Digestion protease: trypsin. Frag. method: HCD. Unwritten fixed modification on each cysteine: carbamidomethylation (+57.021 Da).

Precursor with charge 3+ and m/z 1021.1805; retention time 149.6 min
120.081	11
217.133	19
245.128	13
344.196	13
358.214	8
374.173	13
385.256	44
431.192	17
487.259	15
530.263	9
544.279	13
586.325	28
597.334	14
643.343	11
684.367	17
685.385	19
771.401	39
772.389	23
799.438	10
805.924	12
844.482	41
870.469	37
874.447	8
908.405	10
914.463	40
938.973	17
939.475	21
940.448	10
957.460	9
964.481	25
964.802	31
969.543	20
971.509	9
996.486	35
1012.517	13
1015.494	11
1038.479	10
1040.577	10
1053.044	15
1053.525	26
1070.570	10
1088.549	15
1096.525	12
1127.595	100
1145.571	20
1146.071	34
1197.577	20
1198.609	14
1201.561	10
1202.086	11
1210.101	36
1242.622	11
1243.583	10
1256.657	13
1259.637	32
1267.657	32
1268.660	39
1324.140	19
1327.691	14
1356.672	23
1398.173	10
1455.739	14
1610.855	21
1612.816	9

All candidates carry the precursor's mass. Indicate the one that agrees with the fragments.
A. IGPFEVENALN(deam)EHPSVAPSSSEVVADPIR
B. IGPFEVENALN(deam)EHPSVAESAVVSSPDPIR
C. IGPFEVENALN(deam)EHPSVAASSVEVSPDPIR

B: IGPFEVENALN(deam)EHPSVAESAVVSSPDPIR. b and y ions matched to peaks: 19 for A, 28 for B and 21 for C.

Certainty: 0.99
Peak labels: y3 at 385.256, y5 at 597.334, y6 at 684.367, y7 at 771.401, y8 at 870.469, y9 at 969.543, y10 at 1040.577, y11 at 1127.595, y12 at 1256.657, y13 at 1327.691, y16 at 1610.855, y16++ at 805.924, y17++ at 874.447, y18++ at 938.973, y19++ at 996.486, y20++ at 1053.044, y21++ at 1088.549, y22++ at 1145.571, y23++ at 1210.101, y24++ at 1259.637, y25++ at 1324.140, y27+++ at 964.481, b5 at 544.279, b6 at 643.343, b7 at 772.389, b9 at 957.460, b10 at 1070.570, b21++ at 1096.525, b22++ at 1146.071, y23-NH3++ at 1201.561, b9-H2O at 939.475, b9-NH3 at 940.448, b10-NH3 at 1053.525, b20-NH3++ at 1038.479, precursor-NH3+++ at 1015.494, internal PF-CO at 217.133, internal PF at 245.128, internal PFE at 374.173, internal GPFE at 431.192, imm(F) at 120.081